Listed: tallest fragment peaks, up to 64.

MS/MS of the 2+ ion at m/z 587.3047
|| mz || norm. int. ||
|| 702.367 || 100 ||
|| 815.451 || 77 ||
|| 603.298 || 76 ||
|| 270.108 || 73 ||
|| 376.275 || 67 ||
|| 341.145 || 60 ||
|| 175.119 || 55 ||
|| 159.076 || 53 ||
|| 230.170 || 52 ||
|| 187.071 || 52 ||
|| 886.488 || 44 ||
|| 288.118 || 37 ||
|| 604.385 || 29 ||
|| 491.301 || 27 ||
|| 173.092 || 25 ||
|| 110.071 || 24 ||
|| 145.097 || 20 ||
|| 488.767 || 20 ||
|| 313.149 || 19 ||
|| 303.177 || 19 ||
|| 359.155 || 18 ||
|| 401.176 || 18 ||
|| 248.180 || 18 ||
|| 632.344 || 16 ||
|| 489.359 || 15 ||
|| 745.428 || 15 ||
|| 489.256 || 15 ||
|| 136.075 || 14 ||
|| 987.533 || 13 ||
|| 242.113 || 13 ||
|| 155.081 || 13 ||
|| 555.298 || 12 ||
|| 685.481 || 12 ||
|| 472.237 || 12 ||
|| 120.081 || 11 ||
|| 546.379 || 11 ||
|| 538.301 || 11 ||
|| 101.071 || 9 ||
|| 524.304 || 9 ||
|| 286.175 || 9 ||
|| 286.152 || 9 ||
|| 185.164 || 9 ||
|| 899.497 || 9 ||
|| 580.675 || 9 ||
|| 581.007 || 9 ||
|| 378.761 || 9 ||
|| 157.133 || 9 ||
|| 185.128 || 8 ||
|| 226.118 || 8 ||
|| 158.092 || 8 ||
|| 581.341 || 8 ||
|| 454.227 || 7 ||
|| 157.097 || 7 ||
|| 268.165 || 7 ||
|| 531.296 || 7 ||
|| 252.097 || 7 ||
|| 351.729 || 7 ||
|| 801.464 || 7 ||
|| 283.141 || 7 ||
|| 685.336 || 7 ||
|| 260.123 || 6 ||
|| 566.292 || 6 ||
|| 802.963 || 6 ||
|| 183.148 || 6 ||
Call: DATALVNWQR - 99%
Modifications: none
Elemental formula: C51H80N16O16
Intensity explained: 61%
Source protein: Ectoine hydrolase DoeA (doeA, A0ABX6NH58)
Location: 152-161
Organism: Oceanidesulfovibrio marinus
Observed mass: 1172.595 Da
Stretches of unproven order: D1-A2
Ions assigned: 702.37 y5, 815.45 y6, 603.30 y4, 270.11 b3-18, 341.15 b4-18, 175.12 y1, 159.08 a2, 187.07 b2, 886.49 y7, 288.12 b3, 173.09 int(AT), 145.10 int(AT-28), 303.18 y2, 359.16 b4, 489.26 y3, 987.53 y8, 155.08 int(AT-18), 472.24 b5, 101.07 Imm-Q, 286.18 int(TAL), 286.15 y2-17, 157.13 int(AL-28), 185.13 int(AL), 158.09 y1-17, 454.23 b5-18, 268.17 int(TAL-18), 685.34 y5-17, 260.12 a3

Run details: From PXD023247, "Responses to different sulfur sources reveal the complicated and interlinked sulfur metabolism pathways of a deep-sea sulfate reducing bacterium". Sample origin: Oceanidesulfovibrio marinus. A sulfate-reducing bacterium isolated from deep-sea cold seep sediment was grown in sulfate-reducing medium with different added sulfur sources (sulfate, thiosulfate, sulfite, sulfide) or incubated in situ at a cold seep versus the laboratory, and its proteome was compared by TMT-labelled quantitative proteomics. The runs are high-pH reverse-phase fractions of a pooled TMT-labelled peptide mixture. The sample: run type: fraction series; strain: CS1; material: cells. The protein sample was treated with trypsin for digestion. The mass spectrometer used was Q Exactive Plus, with HCD as the fragmentation method.